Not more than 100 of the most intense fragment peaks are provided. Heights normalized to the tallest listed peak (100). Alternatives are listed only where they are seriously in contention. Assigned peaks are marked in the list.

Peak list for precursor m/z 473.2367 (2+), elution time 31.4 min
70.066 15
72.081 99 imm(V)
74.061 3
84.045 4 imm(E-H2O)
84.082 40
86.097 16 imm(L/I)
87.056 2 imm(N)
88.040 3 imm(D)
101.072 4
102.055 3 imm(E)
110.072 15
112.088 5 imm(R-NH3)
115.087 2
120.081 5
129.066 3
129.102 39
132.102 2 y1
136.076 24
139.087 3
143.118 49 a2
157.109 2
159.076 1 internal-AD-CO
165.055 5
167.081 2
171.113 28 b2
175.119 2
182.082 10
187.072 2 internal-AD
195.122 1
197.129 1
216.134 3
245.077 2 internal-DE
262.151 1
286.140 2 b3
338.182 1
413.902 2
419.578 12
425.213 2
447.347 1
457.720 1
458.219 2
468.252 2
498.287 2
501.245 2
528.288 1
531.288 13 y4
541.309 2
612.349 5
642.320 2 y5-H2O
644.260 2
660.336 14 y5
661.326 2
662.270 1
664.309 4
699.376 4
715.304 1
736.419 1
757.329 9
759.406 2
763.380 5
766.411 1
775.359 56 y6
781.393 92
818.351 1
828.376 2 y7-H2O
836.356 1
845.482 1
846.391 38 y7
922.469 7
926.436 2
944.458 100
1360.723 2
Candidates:
#1 VADENREL - near certain, 99%
PTMs: none; Precursor error: +2.7 ppm; Explained intensity: 43%; Backbone bonds with an ion: 5 of 7; Protein: E3 ubiquitin-protein ligase NEDD4-like (NEDD4L, Q96PU5); Residues: 51-58; Taxon: Homo sapiens; Measured neutral mass: 944.459 Da; Residues whose order the peaks leave open: N5-E7

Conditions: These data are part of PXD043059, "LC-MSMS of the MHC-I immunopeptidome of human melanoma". The biological source of the sample is Homo sapiens. Experimental condition: extract: MHC class I immunoprecipitated peptides. These peptides were analyzed without prior protease digestion. For these measurements the instrument was orbitrap.